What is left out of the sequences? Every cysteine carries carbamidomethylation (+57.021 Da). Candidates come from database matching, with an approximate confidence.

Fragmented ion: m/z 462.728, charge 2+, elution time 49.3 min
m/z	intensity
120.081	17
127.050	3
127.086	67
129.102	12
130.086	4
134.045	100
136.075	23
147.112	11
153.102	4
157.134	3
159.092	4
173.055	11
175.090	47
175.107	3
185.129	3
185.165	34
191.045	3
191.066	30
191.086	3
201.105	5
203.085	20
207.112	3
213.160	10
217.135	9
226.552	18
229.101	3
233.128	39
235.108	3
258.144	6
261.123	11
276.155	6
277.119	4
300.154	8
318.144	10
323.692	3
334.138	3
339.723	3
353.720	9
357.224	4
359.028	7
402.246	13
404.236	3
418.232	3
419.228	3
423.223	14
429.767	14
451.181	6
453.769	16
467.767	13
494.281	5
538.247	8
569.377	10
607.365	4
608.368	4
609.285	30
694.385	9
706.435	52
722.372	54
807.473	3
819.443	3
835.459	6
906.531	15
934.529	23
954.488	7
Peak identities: 147.112 [y1 +K] | 276.155 [y2 +E] | 423.223 [y3 +F] | 538.247 [y4 +D] | 609.285 [y5 +A] | 722.372 [y6 +I] | 203.085 [b2 +AM] | 129.102 [y1-18] | 130.086 [y1-17] | 258.144 [y2-18] | 175.090 [a2] | 300.154 [IAD internal] | 334.138 [ADF internal] | 120.081 [F immonium]
Peptide: AMIADFEK 99%
Mods: none; Elemental formula: C41H65N9O13S; Calculated monoisotopic mass: 923.4423 Da; Share of listed intensity explained: 27%; Cleavages seen: 6 of 7; From protein: Sugar ABC transporter substrate-binding protein (CBS1_02555, A0ABX5QQX7); Precursor neutral mass: 923.441 Da

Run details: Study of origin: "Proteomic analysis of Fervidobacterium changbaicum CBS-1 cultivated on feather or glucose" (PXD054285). Organism of origin: Fervidobacterium changbaicum. Sample details: strain: CBS-1; genome: CP026721. Digestion was done with trypsin. MS/MS acquired on Orbitrap Exploris 480.